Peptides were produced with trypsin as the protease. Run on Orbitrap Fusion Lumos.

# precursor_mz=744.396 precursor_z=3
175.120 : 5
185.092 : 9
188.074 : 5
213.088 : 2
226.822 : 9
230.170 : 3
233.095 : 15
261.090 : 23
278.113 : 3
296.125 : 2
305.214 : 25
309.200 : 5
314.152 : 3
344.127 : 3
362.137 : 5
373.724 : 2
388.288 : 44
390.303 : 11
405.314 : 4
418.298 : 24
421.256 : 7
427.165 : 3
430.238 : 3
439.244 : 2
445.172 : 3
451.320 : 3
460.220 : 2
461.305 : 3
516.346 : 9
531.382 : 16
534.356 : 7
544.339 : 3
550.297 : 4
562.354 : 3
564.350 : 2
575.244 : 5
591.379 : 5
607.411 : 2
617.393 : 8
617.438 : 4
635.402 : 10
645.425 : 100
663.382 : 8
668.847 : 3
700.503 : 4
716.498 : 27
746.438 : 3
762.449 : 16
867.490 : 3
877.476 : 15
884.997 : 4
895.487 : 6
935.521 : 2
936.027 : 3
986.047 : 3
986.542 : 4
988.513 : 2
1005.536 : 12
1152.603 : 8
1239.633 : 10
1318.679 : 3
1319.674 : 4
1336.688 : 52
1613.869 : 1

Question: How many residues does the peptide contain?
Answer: Length: 16 residues.

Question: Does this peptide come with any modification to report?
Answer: Reportable modification: yes; a TMTpro tag on K5.

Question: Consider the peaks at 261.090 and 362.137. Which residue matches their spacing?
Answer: gap=101.047; residue=threonine (T); residue mass=101.048

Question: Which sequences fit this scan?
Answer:
* METTK[TMTpro]PSFQDVLEFVR	99%

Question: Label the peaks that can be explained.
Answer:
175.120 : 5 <y1>
185.092 : 9 <?>
188.074 : 5 <?>
213.088 : 2 <?>
226.822 : 9 <?>
230.170 : 3 <?>
233.095 : 15 <a2>
261.090 : 23 <b2>
278.113 : 3 <?>
296.125 : 2 <?>
305.214 : 25 <tag ion>
309.200 : 5 <?>
314.152 : 3 <?>
344.127 : 3 <b3-H2O>
362.137 : 5 <b3>
373.724 : 2 <?>
388.288 : 44 <?>
390.303 : 11 <?>
405.314 : 4 <?>
418.298 : 24 <?>
421.256 : 7 <y3>
427.165 : 3 <?>
430.238 : 3 <y7-H2O^2>
439.244 : 2 <y7^2>
445.172 : 3 <b4-H2O>
451.320 : 3 <?>
460.220 : 2 <int PSFQ>
461.305 : 3 <?>
516.346 : 9 <?>
531.382 : 16 <?>
534.356 : 7 <?>
544.339 : 3 <?>
550.297 : 4 <y4>
562.354 : 3 <?>
564.350 : 2 <?>
575.244 : 5 <int PSFQD>
591.379 : 5 <?>
607.411 : 2 <?>
617.393 : 8 <int K[TMTpro]PS>
617.438 : 4 <?>
635.402 : 10 <int TTK[TMTpro]>
645.425 : 100 <?>
663.382 : 8 <y5>
668.847 : 3 <y11^2>
700.503 : 4 <?>
716.498 : 27 <?>
746.438 : 3 <?>
762.449 : 16 <y6>
867.490 : 3 <a5>
877.476 : 15 <y7>
884.997 : 4 <y12^2>
895.487 : 6 <b5>
935.521 : 2 <y13^2>
936.027 : 3 <y13^2 iso1>
986.047 : 3 <y14^2>
986.542 : 4 <y14^2 iso1>
988.513 : 2 <y8-NH3>
1005.536 : 12 <y8>
1152.603 : 8 <y9>
1239.633 : 10 <y10>
1318.679 : 3 <y11-H2O>
1319.674 : 4 <?>
1336.688 : 52 <y11>
1613.869 : 1 <?>

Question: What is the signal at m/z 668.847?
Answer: The peak at m/z 668.847 is the ion y11^2, which here means the last 11 residues (PSFQDVLEFVR), charge 2+.